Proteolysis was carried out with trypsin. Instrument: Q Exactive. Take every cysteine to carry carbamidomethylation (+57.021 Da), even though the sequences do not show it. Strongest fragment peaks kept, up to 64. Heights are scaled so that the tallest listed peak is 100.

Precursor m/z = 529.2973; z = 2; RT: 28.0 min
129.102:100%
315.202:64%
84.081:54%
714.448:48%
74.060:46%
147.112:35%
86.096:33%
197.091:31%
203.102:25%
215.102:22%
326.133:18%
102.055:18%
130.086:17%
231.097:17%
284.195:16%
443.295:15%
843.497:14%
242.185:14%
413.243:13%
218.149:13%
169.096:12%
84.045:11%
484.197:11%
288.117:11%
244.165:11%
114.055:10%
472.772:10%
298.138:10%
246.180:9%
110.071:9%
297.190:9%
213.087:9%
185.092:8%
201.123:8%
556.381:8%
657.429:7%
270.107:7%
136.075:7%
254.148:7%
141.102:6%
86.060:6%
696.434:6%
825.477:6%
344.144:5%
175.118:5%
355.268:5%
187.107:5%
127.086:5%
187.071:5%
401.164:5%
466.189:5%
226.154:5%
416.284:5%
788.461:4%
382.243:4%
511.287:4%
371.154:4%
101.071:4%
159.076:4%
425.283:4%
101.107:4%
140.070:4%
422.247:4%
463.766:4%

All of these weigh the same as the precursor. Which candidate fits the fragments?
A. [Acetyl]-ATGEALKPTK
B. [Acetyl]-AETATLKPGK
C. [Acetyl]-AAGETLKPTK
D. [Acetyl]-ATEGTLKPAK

The answer is D. Series b and y, matched ions: 8 for A, 5 for B, 5 for C and 14 for D.

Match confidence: near certain
Peaks accounted for: 147.112 [y1] | 218.149 [y2] | 315.202 [y3] | 443.295 [y4] | 556.381 [y5] | 657.429 [y6] | 714.448 [y7] | 843.497 [y8] | 422.247 [y8^2] | 472.772 [y9^2] | 114.055 [b1] | 215.102 [b2] | 344.144 [b3] | 401.164 [b4] | 129.102 [y1-H2O] | 130.086 [y1-NH3] | 201.123 [y2-NH3] | 297.190 [y3-H2O] | 425.283 [y4-H2O] | 696.434 [y7-H2O] | 825.477 [y8-H2O] | 413.243 [y8-H2O^2] | 463.766 [y9-H2O^2] | 197.091 [b2-H2O] | 326.133 [b3-H2O] | 86.060 [a1] | 187.107 [a2] | 141.102 [internal-PA-CO] | 159.076 [internal-GT] | 169.096 [internal-PA] | 187.071 [internal-EG] | 203.102 [internal-TE-CO] | 213.087 [internal-TE-H2O] | 226.154 [internal-KP] | 231.097 [internal-TE] | 242.185 [internal-LK] | 270.107 [internal-TEG-H2O] | 288.117 [internal-TEG] | 74.060 [immonium T] | 84.045 [immonium E-H2O] | 84.081 [immonium K-NH3] | 86.096 [immonium L/I] | 101.107 [immonium K] | 102.055 [immonium E]